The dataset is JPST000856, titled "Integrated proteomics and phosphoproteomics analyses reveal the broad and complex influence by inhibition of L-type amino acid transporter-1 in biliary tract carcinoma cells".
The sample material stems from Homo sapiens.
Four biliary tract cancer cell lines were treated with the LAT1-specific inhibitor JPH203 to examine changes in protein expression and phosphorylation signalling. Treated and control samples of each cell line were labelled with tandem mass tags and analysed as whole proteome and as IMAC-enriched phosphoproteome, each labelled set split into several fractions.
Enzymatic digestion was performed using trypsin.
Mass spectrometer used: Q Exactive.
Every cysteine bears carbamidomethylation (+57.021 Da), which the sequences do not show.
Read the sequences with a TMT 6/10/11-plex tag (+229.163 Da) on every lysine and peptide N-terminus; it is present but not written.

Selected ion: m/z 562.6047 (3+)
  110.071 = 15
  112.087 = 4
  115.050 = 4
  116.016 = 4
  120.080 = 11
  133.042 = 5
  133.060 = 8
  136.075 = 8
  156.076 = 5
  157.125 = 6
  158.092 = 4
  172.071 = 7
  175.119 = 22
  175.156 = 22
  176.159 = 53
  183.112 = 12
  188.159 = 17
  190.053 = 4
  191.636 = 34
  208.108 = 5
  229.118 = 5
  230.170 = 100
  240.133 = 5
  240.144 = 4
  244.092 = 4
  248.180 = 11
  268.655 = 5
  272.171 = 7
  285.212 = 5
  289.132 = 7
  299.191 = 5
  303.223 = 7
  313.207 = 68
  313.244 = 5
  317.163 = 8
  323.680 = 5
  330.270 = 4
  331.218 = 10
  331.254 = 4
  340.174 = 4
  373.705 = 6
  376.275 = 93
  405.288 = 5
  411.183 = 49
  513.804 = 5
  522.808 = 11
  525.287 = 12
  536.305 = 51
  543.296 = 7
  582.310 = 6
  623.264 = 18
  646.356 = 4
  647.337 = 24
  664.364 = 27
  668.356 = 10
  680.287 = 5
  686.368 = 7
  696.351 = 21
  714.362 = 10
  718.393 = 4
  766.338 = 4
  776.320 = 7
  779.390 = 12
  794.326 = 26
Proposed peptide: T[Phospho]PDGNLDQCK (0.99)
PTMs: phosphorylation on T1; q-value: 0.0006; Protein match: High affinity cationic amino acid transporter 1 (SLC7A1, P30825); Location: 620-629; Protein's organism: Homo sapiens; Measured neutral mass: 1684.792 Da; Stretches of unproven order: P2-D3
Peak identities: 230.170 = whole tag, 376.275 = y(1), 536.305 = y(2), 411.183 = b(1), 664.364 = y(3), 794.326 = b(5), 647.337 = y(3)-NH3, 696.351 = b(5)-H3PO4, 623.264 = b(3), 525.287 = b(3)-H3PO4, 779.390 = y(4), 776.320 = b(5)-H2O, 582.310 = b(4)-H3PO4, 268.655 = y(2) 2+, 133.042 = Imm-C(cam), 680.287 = b(4), 646.356 = y(3)-H2O